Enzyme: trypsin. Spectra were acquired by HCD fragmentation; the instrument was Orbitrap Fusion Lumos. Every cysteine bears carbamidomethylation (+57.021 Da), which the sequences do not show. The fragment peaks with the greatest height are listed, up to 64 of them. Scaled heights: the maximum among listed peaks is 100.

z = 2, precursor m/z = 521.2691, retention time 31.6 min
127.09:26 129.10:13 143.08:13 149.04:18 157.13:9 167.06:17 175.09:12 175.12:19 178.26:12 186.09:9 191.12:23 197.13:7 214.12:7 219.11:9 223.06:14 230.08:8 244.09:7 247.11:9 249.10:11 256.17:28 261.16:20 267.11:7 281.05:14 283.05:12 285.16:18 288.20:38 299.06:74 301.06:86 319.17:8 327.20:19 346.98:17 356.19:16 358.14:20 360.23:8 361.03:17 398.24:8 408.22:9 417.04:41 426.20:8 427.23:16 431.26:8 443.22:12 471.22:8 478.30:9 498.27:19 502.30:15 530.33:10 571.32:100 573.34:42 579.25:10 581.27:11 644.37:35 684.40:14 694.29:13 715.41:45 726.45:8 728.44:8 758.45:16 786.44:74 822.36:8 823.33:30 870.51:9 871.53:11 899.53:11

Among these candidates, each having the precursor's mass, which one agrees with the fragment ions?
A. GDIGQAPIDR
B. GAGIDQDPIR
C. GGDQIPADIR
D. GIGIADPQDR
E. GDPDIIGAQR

C
The b and y ion matches total 3 for A, 3 for B, 7 for C, 1 for D and 1 for E.

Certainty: 99%
Ions assigned:
175.12  y1
230.08  b3
288.20  y2
358.14  b4
443.22  a5
471.22  b5
571.32  y5
684.40  y6
Probably mixed in: AAIAAAAAAAAAK/2 at m/z 521.31, with b2 143.08, b3 256.17, b4 327.20, y4 360.23, y5 431.26, y6 502.30, y7 573.34, y8 644.37, y9 715.41, y10 786.44, y11 899.53